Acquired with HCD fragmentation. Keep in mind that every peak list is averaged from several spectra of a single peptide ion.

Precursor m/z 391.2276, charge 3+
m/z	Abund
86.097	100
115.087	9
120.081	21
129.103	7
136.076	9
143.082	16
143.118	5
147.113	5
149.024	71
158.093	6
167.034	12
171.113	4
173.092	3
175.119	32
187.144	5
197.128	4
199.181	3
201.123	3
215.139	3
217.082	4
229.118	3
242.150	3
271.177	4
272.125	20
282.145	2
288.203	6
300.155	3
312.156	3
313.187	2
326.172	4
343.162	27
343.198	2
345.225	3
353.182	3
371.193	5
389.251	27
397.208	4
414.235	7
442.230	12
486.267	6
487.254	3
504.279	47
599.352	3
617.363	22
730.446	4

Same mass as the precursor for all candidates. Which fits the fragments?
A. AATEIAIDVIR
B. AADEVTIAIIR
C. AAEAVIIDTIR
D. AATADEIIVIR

C
Matched b and y ions: 4 for A, 3 for B, 10 for C and 3 for D.

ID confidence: firm, 99%
Fragment ions:
86.10 imm L/I
115.09 a2
143.08 b2
143.12 internal AV-CO
158.09 y1-NH3
171.11 internal AV
175.12 y1
187.14 internal TI-CO
197.13 internal TI-H2O
201.12 internal ID-CO
215.14 internal TI
217.08 internal DT
229.12 internal ID
271.18 y2-NH3
272.13 b3
282.15 internal EAV-H2O
288.20 y2
300.16 internal EAV
343.16 b4
371.19 internal AEAV
389.25 y3
414.24 a5
442.23 b5
486.27 y4-H2O
487.25 y4-NH3
504.28 y4
599.35 y5-H2O
617.36 y5
730.45 y6